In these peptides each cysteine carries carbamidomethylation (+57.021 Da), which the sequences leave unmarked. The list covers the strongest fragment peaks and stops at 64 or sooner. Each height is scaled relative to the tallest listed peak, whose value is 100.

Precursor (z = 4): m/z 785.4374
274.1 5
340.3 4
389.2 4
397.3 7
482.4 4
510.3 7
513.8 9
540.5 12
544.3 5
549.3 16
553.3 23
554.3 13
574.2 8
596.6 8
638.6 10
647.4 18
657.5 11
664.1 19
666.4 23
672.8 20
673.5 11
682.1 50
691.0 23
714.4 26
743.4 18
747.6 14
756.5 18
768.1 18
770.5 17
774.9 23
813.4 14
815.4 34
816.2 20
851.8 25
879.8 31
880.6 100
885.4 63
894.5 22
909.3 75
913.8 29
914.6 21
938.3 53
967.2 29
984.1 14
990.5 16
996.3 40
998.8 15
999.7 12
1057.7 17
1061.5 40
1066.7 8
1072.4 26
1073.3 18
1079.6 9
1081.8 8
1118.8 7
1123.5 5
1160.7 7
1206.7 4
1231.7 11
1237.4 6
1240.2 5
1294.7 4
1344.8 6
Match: GISHELISLEITSPEVPDLTIIDLPGITR(+10.01) [85%] / something unlisted [15%]
Precursor mass error: +3.4 ppm | Share of listed intensity explained: 20% | Source protein: Interferon-induced GTP-binding protein Mx2 (MX2, P20592) | Position in protein: 203-231 | Organism: Homo sapiens | Order not fixed by the main ion series: G1-E10, I11-T12, P14-T20, I22-D23, P25-R29
Fragment ions: 540.5 (b10 2+); 553.3 (y5); 647.4 (b12 2+); 666.4 (y6); 691.0 (b13 2+); 879.8 (y16 2+); 894.5 (y8); 990.5 (y27 3+ or y9-NH3); 1057.7 (b20-H2O 2+); 1061.5 (b10-H2O); 1066.7 (b20 2+); 1079.6 (b10); 1123.5 (b21 2+); 1237.4 (b23 2+)

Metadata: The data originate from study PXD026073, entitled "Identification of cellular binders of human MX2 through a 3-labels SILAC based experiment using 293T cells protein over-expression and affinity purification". The sample was taken from Homo sapiens. Conditions of this sample: strain: 293T; material: cell lysate; extract: streptavidin affinity purification. Cleaved with trypsin. Measurements were performed with LTQ Orbitrap Velos as the instrument. Expect fragment mass errors of up to 0.5 m/z.